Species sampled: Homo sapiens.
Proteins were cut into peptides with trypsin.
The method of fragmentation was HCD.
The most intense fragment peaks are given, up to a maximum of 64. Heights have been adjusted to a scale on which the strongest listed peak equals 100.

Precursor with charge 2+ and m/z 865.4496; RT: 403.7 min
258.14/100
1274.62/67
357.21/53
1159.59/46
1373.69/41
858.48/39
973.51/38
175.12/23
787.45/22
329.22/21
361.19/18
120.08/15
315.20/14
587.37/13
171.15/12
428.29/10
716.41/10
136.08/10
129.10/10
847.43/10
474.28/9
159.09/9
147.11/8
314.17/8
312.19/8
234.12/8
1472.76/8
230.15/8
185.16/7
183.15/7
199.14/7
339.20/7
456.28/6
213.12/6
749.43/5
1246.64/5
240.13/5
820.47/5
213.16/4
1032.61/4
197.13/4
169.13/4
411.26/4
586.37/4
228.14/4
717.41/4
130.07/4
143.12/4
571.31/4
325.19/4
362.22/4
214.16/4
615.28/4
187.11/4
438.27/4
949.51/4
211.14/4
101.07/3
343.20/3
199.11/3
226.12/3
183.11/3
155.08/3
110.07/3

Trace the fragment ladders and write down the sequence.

At charge 2+, a precursor m/z of 865.4496 gives a neutral mass of 1728.885 Da.

Reading from the C-terminal end, the y series starts at water plus a proton (19.018):
y1 175.12: +156.10 = R
y3 474.28: +299.16 = a gap that may be L/I + W (this step gives no order)
y4 587.37: +113.09 = L/I
y5 716.41: +129.04 = E
y6 787.45: +71.04 = A
y7 858.48: +71.03 = A
y8 973.51: +115.03 = D
y9 1159.59: +186.08 = W
y10 1274.62: +115.03 = D
y11 1373.69: +99.07 = V
y12 1472.76: +99.07 = V
Remaining mass between the last y ion and MH+: 257.13 = a gap that may be A + W, or E + K, or R + T (this step gives no order)

b ladder, starting at 1.007 for a proton, read from the N-terminus:
b 258.14: +257.13 = a gap that may be A + W, or E + K, or R + T (this step gives no order)
b 357.21: +99.07 = V
b 456.28: +99.07 = V
b 571.31: +115.03 = D

That gives [gap 257.13]VVDWDAAEL[gap 299.16]R; these steps do not settle the rest. Mass does not tell L from I, so L stands for either.

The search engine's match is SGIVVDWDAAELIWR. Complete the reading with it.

257.13 = SGI (calculated 257.138)
299.16 = IW (calculated 299.163)
Peptide mass: 1728.884 Da (calculated).

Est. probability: 99%
Identified fragments:
  159.09 W immonium
  171.15 internal VV-CO
  175.12 y1
  185.16 internal IV-CO
  199.14 internal VV
  213.16 internal IV
  230.15 a3
  240.13 b3-H2O
  258.14 b3
  314.17 internal VVD
  329.22 a4
  339.20 b4-H2O
  357.21 b4
  428.29 a5
  438.27 b5-H2O
  456.28 b5
  474.28 y3
  571.31 b6
  587.37 y4
  716.41 y5
  787.45 y6
  858.48 y7
  973.51 y8
  1159.59 y9
  1274.62 y10
  1373.69 y11
  1472.76 y12